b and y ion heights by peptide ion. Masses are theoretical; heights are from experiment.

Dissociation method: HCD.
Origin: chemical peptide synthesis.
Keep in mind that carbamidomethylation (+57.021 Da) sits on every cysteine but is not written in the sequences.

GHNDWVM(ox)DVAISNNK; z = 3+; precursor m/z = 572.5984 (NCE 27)
147.113/1.9 [y1]
195.088/3.8 [b2]
261.156/6.8 [y2]
288.161/1.2 [y5(2+)]
305.622/2.0 [b5(2+)]
355.156/1.5 [b6(2+)]
375.199/2.6 [y3]
424.158/4.3 [b4]
428.674/11.4 [b7(2+)]
462.231/31.6 [y4]
486.187/21.4 [b8(2+)]
504.245/2.3 [y9(2+)]
535.722/6.1 [b9(2+)]
571.240/5.8 [b10(2+)]
575.315/36.9 [y5]
610.237/20.1 [b5]
646.352/100.0 [y6]
709.305/39.9 [b6]
745.420/7.8 [y7]
856.341/10.5 [b7]
860.447/20.9 [y8]
971.368/37.2 [b8]
1007.483/7.0 [y9]
1070.436/4.6 [b9]
1141.473/5.3 [b10]

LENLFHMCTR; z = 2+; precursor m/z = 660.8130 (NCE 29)
175.119/24.5 [y1]
243.134/19.6 [b2]
352.652/13.3 [y5(2+)]
357.177/65.9 [b3]
426.186/13.1 [y6(2+)]
436.197/14.2 [y3]
539.750/50.9 [y8(2+)]
567.238/43.0 [y4]
704.297/80.4 [y5]
851.365/100.0 [y6]
1078.492/37.6 [y8]

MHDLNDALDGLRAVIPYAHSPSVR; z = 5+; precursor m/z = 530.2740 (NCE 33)
175.119/24.6 [y1]
269.107/37.7 [b2]
338.510/11.0 [y9(3+)]
341.685/28.4 [y6(2+)]
363.647/26.1 [b6(2+)]
377.204/24.6 [y7(2+)]
384.134/42.5 [b3]
458.272/62.9 [y4]
497.218/21.4 [b4]
507.262/92.2 [y9(2+)]
541.642/58.9 [y15(3+)]
545.304/68.8 [y5]
579.985/100.0 [y16(3+)]
611.261/16.7 [b5]
613.338/21.6 [y11(2+)]
617.679/90.3 [y17(3+)]
641.358/32.8 [y18(3+)]
682.363/71.5 [y6]
726.288/67.9 [b6]
753.400/23.7 [y7]
797.325/22.5 [b7]
1013.516/18.8 [y9]

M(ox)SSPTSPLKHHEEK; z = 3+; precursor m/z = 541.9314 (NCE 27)
147.113/2.9 [y1]
235.075/33.5 [b2]
276.155/8.4 [y2]
322.107/6.6 [b3]
340.162/3.2 [y5(2+)]
405.198/1.3 [y3]
509.277/7.3 [y8(2+)]
541.769/3.0 [b10(2+)]
542.257/98.8 [y4]
552.793/7.2 [y9(2+)]
603.317/6.0 [y10(2+)]
651.844/100.0 [y11(2+)]
674.819/5.4 [b12(2+)]
679.316/7.2 [y5]
695.360/59.5 [y12(2+)]
738.876/38.2 [y13(2+)]
807.411/2.8 [y6]
1017.548/2.6 [y8]
1205.627/1.4 [y10]

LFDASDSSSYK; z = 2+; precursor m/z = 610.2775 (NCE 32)
147.113/3.6 [y1]
261.160/20.8 [b2]
310.176/6.4 [y2]
376.187/18.7 [b3]
397.208/8.4 [y3]
447.224/1.4 [b4]
484.240/6.0 [y4]
534.256/0.2 [b5]
553.735/1.4 [y10(2+)]
571.272/16.7 [y5]
649.283/0.2 [b6]
686.299/9.6 [y6]
773.331/26.9 [y7]
844.368/32.5 [y8]
959.395/100.0 [y9]
1106.464/21.5 [y10]